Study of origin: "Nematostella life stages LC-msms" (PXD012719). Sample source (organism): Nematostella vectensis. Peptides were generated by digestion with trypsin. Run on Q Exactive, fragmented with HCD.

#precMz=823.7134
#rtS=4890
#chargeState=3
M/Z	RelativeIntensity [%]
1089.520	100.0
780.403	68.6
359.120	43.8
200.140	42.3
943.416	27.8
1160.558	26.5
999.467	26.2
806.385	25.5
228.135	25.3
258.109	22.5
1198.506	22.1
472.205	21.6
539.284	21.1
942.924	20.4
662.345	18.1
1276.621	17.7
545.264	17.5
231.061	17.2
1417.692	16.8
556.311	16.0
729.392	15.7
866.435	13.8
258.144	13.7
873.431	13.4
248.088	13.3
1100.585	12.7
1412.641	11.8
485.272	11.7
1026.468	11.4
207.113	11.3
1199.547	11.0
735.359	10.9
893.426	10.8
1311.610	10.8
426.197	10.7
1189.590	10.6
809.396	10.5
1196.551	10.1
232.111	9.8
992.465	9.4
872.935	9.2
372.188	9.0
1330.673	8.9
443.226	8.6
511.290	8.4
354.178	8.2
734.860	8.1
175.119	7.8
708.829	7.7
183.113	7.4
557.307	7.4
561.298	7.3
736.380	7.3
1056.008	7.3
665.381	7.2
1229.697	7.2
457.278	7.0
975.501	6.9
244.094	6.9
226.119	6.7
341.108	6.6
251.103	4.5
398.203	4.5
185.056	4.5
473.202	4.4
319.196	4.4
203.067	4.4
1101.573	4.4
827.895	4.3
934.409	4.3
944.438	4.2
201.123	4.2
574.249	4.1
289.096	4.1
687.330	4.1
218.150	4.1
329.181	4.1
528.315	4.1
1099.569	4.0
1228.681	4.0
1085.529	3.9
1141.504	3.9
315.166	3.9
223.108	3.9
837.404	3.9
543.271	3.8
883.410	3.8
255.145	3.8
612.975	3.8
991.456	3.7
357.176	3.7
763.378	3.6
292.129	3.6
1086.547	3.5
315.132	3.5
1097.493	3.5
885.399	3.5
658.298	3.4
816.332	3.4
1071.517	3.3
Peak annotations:
mz,ion
218.150,y2 +AK
319.196,y3 +T
561.298,y5 +NQ
662.345,y6 +T
866.435,y8 +GF
1026.468,y9 +C[+57.0215]
1141.504,y10 +D
1198.506,y11 +G
1311.610,y12 +L
1412.641,y13 +T
827.895,y15++ +NK
885.399,y16++ +D
942.924,y17++ +D
999.467,y18++ +L
1056.008,y19++ +L
231.061,b2 +DD
359.120,b3 +Q
472.205,b4 +L
200.140,y2-H2O
201.123,y2-NH3
934.409,y17-NH3++
341.108,b3-H2O
203.067,a2
357.176,int DQL
457.278,int NKTL
473.202,int DDNK
Matches:
1) DDQLLDDNKTLGDC[+57.0215]GFTNQTAK (99%)
Chemical formula: C101H161N29O41S
Cleavages seen: 16 of 21
Protein: Elongin-B (NEMVEDRAFT_v1g116912, A7SFY6)
Residues: 47-68
Order taken from the database: N8-K9, G15-F16, N18-Q19, A21-K22